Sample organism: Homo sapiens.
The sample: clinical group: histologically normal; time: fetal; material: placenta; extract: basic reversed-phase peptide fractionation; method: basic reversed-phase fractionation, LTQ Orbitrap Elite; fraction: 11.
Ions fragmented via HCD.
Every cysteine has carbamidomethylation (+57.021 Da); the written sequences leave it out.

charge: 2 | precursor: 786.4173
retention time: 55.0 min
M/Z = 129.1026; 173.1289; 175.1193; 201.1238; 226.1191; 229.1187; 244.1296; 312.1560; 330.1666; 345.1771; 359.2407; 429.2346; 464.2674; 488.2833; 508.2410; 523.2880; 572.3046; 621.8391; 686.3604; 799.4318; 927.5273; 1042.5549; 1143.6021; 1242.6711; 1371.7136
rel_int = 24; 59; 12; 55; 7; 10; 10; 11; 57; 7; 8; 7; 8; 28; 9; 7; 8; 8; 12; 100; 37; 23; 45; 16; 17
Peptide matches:
1) TVEVTDKPVDEALR, 99%
Elemental formula: C67H114N18O25; Theoretical neutral mass: 1570.8203 Da; Intensity explained: 92%; From protein: Heme-binding protein 1 (HEBP1, Q9NRV9); Stretches of unproven order: T1-V2, P8-D10, A12-L13
Fragment matches: {"a2": 173.1289, "y1": 175.1193, "b2": 201.1238, "int(VE)": 229.1187, "int(DK)": 244.1296, "b3-H2O": 312.1560, "b3": 330.1666, "int(TDK)": 345.1771, "y3": 359.2407, "b4": 429.2346, "y8++": 464.2674, "y4": 488.2833, "y10++": 572.3046, "y11++": 621.8391, "y12++": 686.3604, "y7": 799.4318, "y8": 927.5273, "y9": 1042.5549, "y10": 1143.6021, "y11": 1242.6711, "y12": 1371.7136}